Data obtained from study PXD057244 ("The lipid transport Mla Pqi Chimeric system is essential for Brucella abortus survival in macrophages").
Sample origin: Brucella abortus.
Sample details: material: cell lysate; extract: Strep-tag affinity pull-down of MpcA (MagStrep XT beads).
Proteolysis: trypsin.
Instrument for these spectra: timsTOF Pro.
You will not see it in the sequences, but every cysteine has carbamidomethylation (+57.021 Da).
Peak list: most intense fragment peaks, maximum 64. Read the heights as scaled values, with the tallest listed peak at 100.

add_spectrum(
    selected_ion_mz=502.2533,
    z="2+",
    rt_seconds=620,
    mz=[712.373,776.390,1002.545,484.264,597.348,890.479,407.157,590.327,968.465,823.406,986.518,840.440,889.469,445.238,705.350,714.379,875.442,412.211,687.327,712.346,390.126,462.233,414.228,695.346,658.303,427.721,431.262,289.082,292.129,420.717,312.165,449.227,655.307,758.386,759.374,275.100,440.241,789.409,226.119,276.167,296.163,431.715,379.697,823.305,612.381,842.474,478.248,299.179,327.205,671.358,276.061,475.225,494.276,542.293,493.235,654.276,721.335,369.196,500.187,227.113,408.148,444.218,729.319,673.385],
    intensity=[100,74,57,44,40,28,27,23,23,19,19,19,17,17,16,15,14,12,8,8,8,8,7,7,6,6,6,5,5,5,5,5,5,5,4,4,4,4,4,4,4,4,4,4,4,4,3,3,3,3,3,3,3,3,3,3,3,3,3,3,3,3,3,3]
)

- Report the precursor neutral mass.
  Using (m/z − 1.00728) × 2, the mass is 1002.492 Da.

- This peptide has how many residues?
  The peptide has 8 residues.

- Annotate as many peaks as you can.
  y2 at 276.167; y4 at 484.264; y5 at 597.348; y5++ at 299.179; y6 at 712.373; y7 at 840.440; y7++ at 420.717; b2 at 292.129; b3 at 407.157; y6-NH3 at 695.346; y7-NH3 at 823.406; y7-NH3++ at 412.211; b2-NH3 at 275.100; b3-NH3 at 390.126

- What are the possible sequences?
  YQDIAHTR
ID confidence: very strong
Apparently also in the isolation window: ILADKATDR (2+), giving y4 at 462.233; y5 at 590.327; y6 at 705.350; y7 at 776.390; y8 at 889.469